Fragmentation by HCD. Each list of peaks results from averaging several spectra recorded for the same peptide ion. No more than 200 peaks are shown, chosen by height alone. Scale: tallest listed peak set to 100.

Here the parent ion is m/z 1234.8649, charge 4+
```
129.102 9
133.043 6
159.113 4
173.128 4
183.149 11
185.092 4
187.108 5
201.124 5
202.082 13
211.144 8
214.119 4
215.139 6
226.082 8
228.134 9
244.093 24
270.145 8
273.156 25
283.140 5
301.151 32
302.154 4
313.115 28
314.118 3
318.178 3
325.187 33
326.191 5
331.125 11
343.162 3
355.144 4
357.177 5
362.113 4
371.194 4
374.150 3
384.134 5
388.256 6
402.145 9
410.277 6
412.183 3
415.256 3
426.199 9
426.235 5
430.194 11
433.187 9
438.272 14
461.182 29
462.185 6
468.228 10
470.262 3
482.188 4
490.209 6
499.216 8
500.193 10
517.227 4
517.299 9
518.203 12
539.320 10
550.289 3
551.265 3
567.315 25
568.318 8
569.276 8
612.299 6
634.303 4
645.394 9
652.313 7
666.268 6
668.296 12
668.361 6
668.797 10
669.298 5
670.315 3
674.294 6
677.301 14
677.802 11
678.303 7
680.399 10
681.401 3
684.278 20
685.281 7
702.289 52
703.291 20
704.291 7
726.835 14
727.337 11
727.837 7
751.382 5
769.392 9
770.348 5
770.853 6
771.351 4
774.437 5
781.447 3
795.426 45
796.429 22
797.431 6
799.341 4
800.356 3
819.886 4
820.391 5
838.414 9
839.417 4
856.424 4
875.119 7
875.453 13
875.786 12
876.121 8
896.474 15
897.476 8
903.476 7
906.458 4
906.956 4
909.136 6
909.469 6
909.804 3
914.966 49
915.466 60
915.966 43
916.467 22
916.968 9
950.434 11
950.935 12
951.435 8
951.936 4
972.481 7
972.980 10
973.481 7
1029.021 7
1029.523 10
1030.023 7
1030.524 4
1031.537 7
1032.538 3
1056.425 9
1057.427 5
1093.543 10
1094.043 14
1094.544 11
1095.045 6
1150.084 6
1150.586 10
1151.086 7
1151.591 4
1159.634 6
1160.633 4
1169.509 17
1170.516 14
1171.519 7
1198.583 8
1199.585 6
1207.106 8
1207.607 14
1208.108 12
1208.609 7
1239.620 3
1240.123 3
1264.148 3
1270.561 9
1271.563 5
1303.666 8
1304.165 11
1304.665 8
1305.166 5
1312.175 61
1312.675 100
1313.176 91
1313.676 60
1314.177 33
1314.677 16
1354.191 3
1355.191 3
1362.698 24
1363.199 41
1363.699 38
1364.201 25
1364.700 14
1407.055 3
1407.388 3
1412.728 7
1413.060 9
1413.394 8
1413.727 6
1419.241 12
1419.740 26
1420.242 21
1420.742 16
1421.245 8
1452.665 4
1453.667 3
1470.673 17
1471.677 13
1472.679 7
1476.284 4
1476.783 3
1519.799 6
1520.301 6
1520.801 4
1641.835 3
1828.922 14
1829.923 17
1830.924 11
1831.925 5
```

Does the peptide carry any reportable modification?
Yes. What should be reported: carbamidomethylation on C5, carbamidomethylation on C11 and carbamidomethylation on C35.

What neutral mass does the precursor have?
4935.430 Da, calculated as (m/z − 1.00728) × 4.

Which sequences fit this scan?
#1 SGGVC(+57.02)GPSPPC(+57.02)ITTVSVNESLLTPLNLEIDPNAQC(+57.02)VKQEEKEQIK: 99%

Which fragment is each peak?
y1-H2O	129.10
imm C(cam)	133.04
VS-CO internal	159.11
TV-CO internal	173.13
PL-CO internal	183.15
PS internal	185.09
VS internal	187.11
TV internal	201.12
b3	202.08
PL internal	211.14
VN internal	214.12
IT internal	215.14
NE-H2O internal	226.08
LN internal	228.13
NE internal	244.09
a4	273.16
b4-H2O	283.14
b4	301.15
b4 iso1	302.15
NES-H2O internal	313.12
NES-H2O internal iso1	314.12
PLN internal	325.19
PLN internal iso1	326.19
NES internal	331.13
VNE internal	343.16
PPC(+57.02) internal	355.14
NLE internal	357.18
EQI internal	371.19
GGVC(+57.02) internal	374.15
y3	388.26
C(+57.02)GPS internal	402.15
ITTV internal	415.26
TPLN internal	426.24
SVNE internal	430.19
a5	433.19
PLNL internal	438.27
b5	461.18
b5 iso1	462.19
PPC(+57.02)I internal	468.23
LNLE internal	470.26
a6	490.21
b6-H2O	500.19
y4	517.30
b6	518.20
PLNLE internal	567.32
PLNLE internal iso1	568.32
PPC(+57.02)IT internal	569.28
y5	645.39
PSPPC(+57.02)I internal	652.31
PPC(+57.02)ITT internal	670.32
a8	674.29
PLNLEI internal	680.40
PLNLEI internal iso1	681.40
b8-H2O	684.28
b8-H2O iso1	685.28
b8	702.29
b8 iso1	703.29
b8 iso2	704.29
a9	771.35
y6	774.44
b9	799.34
b9 iso1	800.36
y22 3+	875.12
y22 3+ iso1	875.45
y22 3+ iso2	875.79
y22 3+ iso3	876.12
y7	903.48
y15-NH3 2+	906.46
y15-NH3 2+ iso1	906.96
y15 2+	914.97
y15 2+ iso1	915.47
y15 2+ iso2	915.97
y15 2+ iso3	916.47
y16 2+	972.48
y16 2+ iso1	972.98
y16 2+ iso2	973.48
y17 2+	1029.02
y17 2+ iso1	1029.52
y17 2+ iso2	1030.02
y17 2+ iso3	1030.52
y8	1031.54
y8 iso1	1032.54
b11	1056.43
b11 iso1	1057.43
y18 2+	1093.54
y18 2+ iso1	1094.04
y18 2+ iso2	1094.54
y18 2+ iso3	1095.05
y19 2+	1150.08
y19 2+ iso1	1150.59
y19 2+ iso2	1151.09
y19 2+ iso3	1151.59
y9	1159.63
y9 iso1	1160.63
b12	1169.51
b12 iso1	1170.52
b12 iso2	1171.52
y20-NH3 2+	1198.58
y20 2+	1207.11
y20 2+ iso1	1207.61
y20 2+ iso2	1208.11
y20 2+ iso3	1208.61
b13	1270.56
b13 iso1	1271.56
y22-NH3 2+	1303.67
y22-NH3 2+ iso1	1304.17
y22-NH3 2+ iso2	1304.67
y22-NH3 2+ iso3	1305.17
y22 2+	1312.18
y22 2+ iso1	1312.68
y22 2+ iso2	1313.18
y22 2+ iso3	1313.68
y23-NH3 2+	1354.19
y23 2+	1362.70
y23 2+ iso1	1363.20
y23 2+ iso2	1363.70
y23 2+ iso3	1364.20
y24 2+	1419.24
y24 2+ iso1	1419.74
y24 2+ iso2	1420.24
y24 2+ iso3	1420.74
b15-H2O	1452.67
b15-H2O iso1	1453.67
b15	1470.67
b15 iso1	1471.68
b15 iso2	1472.68
y15	1828.92
y15 iso1	1829.92
y15 iso2	1830.92
y15 iso3	1831.93